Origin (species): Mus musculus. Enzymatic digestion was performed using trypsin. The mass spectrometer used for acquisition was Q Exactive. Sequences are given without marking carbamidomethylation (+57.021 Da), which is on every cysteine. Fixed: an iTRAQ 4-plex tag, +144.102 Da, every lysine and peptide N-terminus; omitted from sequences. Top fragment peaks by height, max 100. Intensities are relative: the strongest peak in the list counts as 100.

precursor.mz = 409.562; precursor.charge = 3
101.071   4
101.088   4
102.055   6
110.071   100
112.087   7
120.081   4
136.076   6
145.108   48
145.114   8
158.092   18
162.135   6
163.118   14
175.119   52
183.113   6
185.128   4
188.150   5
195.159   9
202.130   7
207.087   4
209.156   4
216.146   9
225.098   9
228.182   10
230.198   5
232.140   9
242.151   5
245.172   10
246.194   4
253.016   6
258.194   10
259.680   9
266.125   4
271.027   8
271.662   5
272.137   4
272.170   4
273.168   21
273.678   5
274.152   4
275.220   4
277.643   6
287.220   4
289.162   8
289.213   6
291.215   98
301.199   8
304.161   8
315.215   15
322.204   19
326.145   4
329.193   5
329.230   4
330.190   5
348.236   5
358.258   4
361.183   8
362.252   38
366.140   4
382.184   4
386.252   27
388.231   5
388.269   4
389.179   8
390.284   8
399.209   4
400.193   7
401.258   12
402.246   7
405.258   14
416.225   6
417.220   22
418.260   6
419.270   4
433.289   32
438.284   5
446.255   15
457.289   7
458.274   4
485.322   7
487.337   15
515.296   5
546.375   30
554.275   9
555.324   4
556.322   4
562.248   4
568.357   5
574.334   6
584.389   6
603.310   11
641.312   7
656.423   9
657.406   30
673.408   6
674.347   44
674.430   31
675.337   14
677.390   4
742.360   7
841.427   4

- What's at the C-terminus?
  Arginine, i.e. R.

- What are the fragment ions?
  175.119 = y1 +R, 289.162 = y2 +N, 417.220 = y3 +Q, 554.275 = y4 +H, 277.643 = y4 2+, 641.312 = y5 +S, 742.360 = y6 +T, 841.427 = y7 +V, 258.194 = b1 +I, 386.252 = b2 +Q, 485.322 = b3 +V, 158.092 = y1-NH3, 272.137 = y2-NH3, 399.209 = y3-H2O, 400.193 = y3-NH3, 568.357 = b4-H2O, 230.198 = a1, 358.258 = a2, 326.145 = TSH internal, 101.071 = immonium Q, 110.071 = immonium H, 112.087 = immonium R-NH3, 145.108 = tag ion

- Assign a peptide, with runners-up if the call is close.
  IQVTSHQNR (99%)

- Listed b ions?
  b1, b2 and b3.

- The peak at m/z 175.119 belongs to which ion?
  The annotation at m/z 175.119 is y1, which stands for the last residue (R), charge 1+.